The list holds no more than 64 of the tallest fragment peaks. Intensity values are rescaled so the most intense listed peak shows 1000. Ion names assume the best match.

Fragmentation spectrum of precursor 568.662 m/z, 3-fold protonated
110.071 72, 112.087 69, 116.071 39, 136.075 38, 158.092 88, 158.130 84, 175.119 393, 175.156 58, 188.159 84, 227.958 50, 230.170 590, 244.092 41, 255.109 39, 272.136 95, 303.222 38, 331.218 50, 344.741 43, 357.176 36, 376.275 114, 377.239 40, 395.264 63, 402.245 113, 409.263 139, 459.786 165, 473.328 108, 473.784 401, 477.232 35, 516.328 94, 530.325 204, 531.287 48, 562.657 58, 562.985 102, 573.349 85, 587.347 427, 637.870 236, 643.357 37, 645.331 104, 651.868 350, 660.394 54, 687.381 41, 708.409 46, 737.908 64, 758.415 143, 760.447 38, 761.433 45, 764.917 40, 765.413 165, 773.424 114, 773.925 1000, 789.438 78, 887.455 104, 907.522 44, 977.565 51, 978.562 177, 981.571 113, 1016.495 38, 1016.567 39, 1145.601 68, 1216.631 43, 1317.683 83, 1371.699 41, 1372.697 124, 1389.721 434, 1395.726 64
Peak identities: y1 +R at 175.119, y3 +LN at 402.245, y4 +E at 531.287, y5 +N at 645.331, y6 +I at 758.415, y7 +E at 887.455, y8 +E at 1016.495, y9++ +K[+229.1629] at 687.381, b1 +[+229.1629]-T at 331.218, b2++ +K[+229.1629] at 344.741, b3++ +E at 409.263, b4++ +E at 473.784, b5++ +I at 530.325, b6++ +N at 587.347, b7++ +E at 651.868, b8++ +L at 708.409, y1-NH3 at 158.092, y2-NH3 at 272.136, b7-NH3++ at 643.357, a1 at 303.222, prec-H2O+++ at 562.657, prec-NH3+++ at 562.985, internal EIN at 357.176, immonium R-NH3 at 112.087, intact tag at 230.170
Matches:
1) [+229.1629]-TK[+229.1629]EEINELNR	99%
Bond coverage: 9 of 9; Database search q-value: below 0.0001; Measured neutral mass: 1702.964 Da; Order not shown by the fragments: none

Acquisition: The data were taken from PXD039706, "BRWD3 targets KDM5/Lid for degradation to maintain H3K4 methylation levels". Sample organism: Drosophila melanogaster. Recorded for this sample: material: embryos; time: 18-24 h after egg laying; extract: anti-HA immunoprecipitation; mixed conditions: BRWD3-HA IP and Oregon-R control IP, 3 replicates each. enzyme=trypsin. Fragmentation by HCD; spectra measured on Orbitrap Fusion.